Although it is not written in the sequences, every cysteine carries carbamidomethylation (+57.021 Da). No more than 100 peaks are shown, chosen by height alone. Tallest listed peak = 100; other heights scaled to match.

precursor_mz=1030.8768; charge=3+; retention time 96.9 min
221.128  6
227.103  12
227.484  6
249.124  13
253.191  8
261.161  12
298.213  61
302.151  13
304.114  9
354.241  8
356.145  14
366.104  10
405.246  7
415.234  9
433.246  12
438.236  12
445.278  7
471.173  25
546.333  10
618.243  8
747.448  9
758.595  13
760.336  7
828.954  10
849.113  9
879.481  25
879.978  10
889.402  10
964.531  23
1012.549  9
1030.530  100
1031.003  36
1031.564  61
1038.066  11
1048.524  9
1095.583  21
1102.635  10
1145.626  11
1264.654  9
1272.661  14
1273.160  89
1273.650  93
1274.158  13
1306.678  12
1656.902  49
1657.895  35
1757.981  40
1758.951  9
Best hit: ALIFTPEEDFGITPLESQAAGRPVIAYGK
Estimated probability: 0.90
Modified residues: none
Chemical formula: C142H220N34O43
Theoretical neutral mass: 3089.6074 Da
Mass error: +0.4 ppm
Explained intensity: 52%
Bonds covered: 11 of 28
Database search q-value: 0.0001
Taxon: Myxococcus xanthus
Observed mass: 3089.609 Da
Assignments: 221.128 (FT-CO internal) | 227.103 (PE internal) | 249.124 (FT internal) | 261.161 (IF internal) | 298.213 (b(3)+) | 356.145 (PEE internal) | 438.236 (y(4)+) | 445.278 (b(4)+) | 471.173 (PEED internal) | 546.333 (b(5)+) | 618.243 (PEEDF internal) | 747.448 (y(7)+) | 828.954 (y(16)++) | 879.481 (y(17)++) | 879.978 (y(17)++ 13C) | 964.531 (y(19)++) | 1038.066 (y(20)++) | 1095.583 (y(21)++) | 1102.635 (y(11)+) | 1264.654 (y(24)-NH3++) | 1273.160 (y(24)++) | 1656.902 (y(16)+) | 1657.895 (y(16)+ 13C) | 1757.981 (y(17)+)

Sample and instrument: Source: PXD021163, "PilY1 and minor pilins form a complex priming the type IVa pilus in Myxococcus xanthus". The biological source of the sample is Myxococcus xanthus DK 1622. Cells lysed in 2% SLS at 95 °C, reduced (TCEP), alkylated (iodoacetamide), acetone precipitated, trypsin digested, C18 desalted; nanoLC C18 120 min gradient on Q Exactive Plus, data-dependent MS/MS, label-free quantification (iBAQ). Recorded for this sample: strain: DK1622 derivative. Cleavage enzyme: trypsin.